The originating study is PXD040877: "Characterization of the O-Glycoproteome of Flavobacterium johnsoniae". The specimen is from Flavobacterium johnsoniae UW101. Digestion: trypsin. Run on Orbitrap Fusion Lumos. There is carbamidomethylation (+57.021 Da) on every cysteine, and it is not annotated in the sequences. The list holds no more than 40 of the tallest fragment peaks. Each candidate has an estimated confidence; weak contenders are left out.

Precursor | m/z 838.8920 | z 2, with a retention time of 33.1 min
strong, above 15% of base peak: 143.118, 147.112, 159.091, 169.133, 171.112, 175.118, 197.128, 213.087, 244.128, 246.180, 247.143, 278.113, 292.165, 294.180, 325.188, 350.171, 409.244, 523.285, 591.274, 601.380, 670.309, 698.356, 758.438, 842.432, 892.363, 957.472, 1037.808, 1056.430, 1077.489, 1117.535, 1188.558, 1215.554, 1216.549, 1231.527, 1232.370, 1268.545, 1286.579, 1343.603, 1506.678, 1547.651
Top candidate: (ac)-KYGAEEDGYVNYVK (confidence 0.90)
Modified residues: acetylation on the N-terminus
Monoisotopic mass: 1675.7730 Da
Matched intensity: 51%
Backbone bonds with an ion: 12 of 13
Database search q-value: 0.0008
Organism: Flavobacterium johnsoniae
Marked peaks: 143.12: a1, 147.11: y1, 171.11: b1, 246.18: y2, 278.11: internal-NY, 409.24: y3, 523.29: y4, 591.27: b5, 842.43: y7, 892.36: b8, 957.47: y8, 1215.55: y10, 1216.55: y10 iso1, 1268.55: b11, 1286.58: y11, 1343.60: y12, 1506.68: y13